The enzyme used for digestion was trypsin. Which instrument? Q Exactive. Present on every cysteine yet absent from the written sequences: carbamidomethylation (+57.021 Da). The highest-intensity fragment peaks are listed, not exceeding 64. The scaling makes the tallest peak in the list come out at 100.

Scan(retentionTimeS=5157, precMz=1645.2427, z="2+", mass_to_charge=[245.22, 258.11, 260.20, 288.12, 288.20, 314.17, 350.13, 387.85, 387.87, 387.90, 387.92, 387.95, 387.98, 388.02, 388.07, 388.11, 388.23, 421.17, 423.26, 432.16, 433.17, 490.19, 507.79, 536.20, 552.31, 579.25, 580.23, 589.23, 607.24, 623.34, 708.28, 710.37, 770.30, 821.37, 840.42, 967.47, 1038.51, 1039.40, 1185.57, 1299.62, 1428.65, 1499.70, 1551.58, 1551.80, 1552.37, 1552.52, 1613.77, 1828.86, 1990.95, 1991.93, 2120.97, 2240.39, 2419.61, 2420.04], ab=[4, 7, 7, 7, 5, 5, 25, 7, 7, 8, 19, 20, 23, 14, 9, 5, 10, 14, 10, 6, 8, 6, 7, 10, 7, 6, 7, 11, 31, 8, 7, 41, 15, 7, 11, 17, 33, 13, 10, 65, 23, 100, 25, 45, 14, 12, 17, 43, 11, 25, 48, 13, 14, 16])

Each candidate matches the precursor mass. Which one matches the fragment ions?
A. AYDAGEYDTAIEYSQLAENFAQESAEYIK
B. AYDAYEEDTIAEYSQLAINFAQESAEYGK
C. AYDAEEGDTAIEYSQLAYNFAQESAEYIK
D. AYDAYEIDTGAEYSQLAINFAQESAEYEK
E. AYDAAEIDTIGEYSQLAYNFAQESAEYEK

Final answer: A, AYDAGEYDTAIEYSQLAENFAQESAEYIK. Per candidate, the matched b and y ions number 16 for A, 2 for B, 11 for C, 5 for D and 2 for E.

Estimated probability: 0.99
Peak labels: 258.11 [int(QE)]; 260.20 [y2+]; 288.12 [int(DTA)]; 314.17 [int(AIE)]; 350.13 [b3+]; 421.17 [b4+]; 423.26 [y3+]; 552.31 [y4+]; 589.23 [b6-H2O+]; 607.24 [b6+]; 623.34 [y5+]; 710.37 [y6+]; 770.30 [b7+]; 967.47 [y8+]; 1038.51 [y9+]; 1039.40 [b10-H2O+]; 1185.57 [y10+]; 1299.62 [y11+]; 1428.65 [y12+]; 1499.70 [y13+]; 1990.95 [y17+]